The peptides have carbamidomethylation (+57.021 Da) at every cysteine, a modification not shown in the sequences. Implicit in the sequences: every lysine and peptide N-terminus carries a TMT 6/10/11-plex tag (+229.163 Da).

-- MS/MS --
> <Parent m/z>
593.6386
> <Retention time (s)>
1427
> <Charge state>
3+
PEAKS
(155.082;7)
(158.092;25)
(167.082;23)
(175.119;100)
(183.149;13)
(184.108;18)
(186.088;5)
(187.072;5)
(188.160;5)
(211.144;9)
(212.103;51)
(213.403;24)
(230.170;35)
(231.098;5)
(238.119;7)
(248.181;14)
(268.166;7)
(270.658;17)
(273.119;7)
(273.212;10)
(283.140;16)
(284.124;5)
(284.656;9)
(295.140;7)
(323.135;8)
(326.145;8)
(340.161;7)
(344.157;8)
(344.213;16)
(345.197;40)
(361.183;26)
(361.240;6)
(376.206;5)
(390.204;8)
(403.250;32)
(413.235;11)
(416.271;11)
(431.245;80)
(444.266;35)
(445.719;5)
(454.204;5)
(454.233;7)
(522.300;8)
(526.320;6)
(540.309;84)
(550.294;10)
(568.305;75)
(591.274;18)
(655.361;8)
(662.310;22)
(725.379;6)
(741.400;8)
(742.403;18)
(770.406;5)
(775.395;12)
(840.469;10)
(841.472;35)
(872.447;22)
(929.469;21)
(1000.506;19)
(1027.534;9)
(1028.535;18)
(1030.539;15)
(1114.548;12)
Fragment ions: {"y1": 175.12, "a4": 540.31, "b3": 431.25, "b4": 568.31, "internal PN": 212.10, "cleaved tag": 230.17, "a3": 403.25, "y3": 361.18, "y1-NH3": 158.09, "y8": 872.45, "y6": 662.31, "y9": 929.47, "y10": 1000.51, "y5": 591.27, "internal PN-CO": 184.11, "b2": 344.21, "internal PNA": 283.14, "internal PL-CO": 183.15, "y7": 775.40, "y11": 1114.55, "b3-H2O": 413.24, "b4-H2O": 550.29, "internal PL": 211.14, "b4++": 284.66, "b6++": 390.20, "y3-NH3": 344.16, "y2-NH3": 273.12, "internal GP": 155.08, "b8++": 454.23, "internal PNAG": 340.16, "internal GPL": 268.17, "internal TE": 231.10, "internal AD": 187.07, "b8-NH3++": 445.72, "internal NA": 186.09}
Top hit: GGSHPNAGPLATEADR (very high)
Modifications: only the fixed ones | Elemental formula: C71[13C]4H120N23[15N]O26 | Calculated mass: 1777.8910 Da | Error: +1.7 ppm | Bonds covered: 12 of 15 | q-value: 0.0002 | Protein match: Pleckstrin homology domain containing, family A member 5 (Plekha5, E9Q6H8) | Position in protein: 395-410 | Taxon: Mus musculus | Observed mass: 1777.894 Da | Residues whose order the peaks leave open: G1-G2, T12-E13, A14-D15

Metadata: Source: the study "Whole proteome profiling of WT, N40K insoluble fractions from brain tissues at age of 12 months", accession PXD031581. Sample origin: Mus musculus. Sample conditions: run type: fraction series; material: hippocampus; time: 12 months of age; extract: RIPA-insoluble fraction (8 M urea, 2% SDS); tmt mix: wild type and N40K transgenic; fraction: 25. Enzymatic digestion was performed using trypsin. MS instrument: Q Exactive HF | fragmentation: HCD.